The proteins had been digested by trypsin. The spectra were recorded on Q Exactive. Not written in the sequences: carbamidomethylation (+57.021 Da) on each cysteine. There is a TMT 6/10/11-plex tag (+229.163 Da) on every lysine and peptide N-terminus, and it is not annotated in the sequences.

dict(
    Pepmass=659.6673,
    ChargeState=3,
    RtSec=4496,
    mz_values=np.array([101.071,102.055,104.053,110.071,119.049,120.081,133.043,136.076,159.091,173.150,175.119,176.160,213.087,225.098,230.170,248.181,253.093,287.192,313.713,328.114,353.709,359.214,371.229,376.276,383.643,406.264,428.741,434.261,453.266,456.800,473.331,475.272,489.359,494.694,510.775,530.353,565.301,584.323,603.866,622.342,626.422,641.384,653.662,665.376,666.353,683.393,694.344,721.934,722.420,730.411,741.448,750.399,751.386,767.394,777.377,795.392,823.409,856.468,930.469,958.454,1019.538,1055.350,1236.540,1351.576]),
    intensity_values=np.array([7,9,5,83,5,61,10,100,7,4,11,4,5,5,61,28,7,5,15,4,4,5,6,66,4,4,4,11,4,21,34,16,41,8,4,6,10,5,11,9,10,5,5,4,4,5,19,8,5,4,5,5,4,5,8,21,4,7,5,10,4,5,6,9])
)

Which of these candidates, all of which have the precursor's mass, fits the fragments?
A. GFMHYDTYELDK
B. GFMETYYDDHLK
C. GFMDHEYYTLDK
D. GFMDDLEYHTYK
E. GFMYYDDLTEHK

GFMETYYDDHLK, listed as B. Matches among the b and y ions: 4 for A, 17 for B, 4 for C, 4 for D and 4 for E.

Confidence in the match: 0.99
Peak labels: {"102.06": "Imm-E", "104.05": "Imm-M", "110.07": "Imm-H", "120.08": "Imm-F", "136.08": "Imm-Y", "225.10": "internal DH-CO", "230.17": "cleaved tag", "253.09": "internal DH", "287.19": "b(1)", "313.71": "y(3)++", "371.23": "y(4)++", "376.28": "y(1)", "406.26": "a(2)", "428.74": "y(5)++", "434.26": "b(2)", "489.36": "y(2)", "565.30": "b(3)", "626.42": "y(3)", "653.66": "precursor-H2O+++", "666.35": "a(4)", "694.34": "b(4)", "741.45": "y(4)", "767.39": "a(5)", "777.38": "b(5)-H2O", "795.39": "b(5)", "856.47": "y(5)", "958.45": "b(6)", "1019.54": "y(6)", "1236.54": "b(8)", "1351.58": "b(9)"}